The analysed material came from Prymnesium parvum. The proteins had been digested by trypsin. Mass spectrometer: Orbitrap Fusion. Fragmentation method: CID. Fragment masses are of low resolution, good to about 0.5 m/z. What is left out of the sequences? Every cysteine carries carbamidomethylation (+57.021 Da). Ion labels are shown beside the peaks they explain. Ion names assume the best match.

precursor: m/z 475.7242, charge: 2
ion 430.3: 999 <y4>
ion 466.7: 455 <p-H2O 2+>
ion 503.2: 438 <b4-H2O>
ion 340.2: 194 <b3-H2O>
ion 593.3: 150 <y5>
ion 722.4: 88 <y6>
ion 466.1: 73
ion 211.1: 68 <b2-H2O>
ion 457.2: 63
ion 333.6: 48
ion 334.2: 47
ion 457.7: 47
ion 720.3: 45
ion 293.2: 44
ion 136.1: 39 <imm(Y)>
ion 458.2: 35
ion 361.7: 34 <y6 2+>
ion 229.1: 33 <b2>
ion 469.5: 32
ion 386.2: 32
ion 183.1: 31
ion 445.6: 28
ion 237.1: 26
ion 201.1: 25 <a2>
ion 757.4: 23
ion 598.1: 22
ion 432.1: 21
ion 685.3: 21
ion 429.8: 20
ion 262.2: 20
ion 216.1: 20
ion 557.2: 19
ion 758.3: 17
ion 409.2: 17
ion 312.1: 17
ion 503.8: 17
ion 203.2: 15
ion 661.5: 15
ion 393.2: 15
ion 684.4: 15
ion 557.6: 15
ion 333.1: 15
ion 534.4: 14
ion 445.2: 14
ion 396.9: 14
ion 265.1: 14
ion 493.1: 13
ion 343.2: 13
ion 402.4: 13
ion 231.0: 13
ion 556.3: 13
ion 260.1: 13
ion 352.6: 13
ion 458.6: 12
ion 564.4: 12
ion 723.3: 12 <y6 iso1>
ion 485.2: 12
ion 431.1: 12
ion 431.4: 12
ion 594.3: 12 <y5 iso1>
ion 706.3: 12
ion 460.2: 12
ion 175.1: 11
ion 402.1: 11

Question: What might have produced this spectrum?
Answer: {"EVEYPADK": "good, 95%"}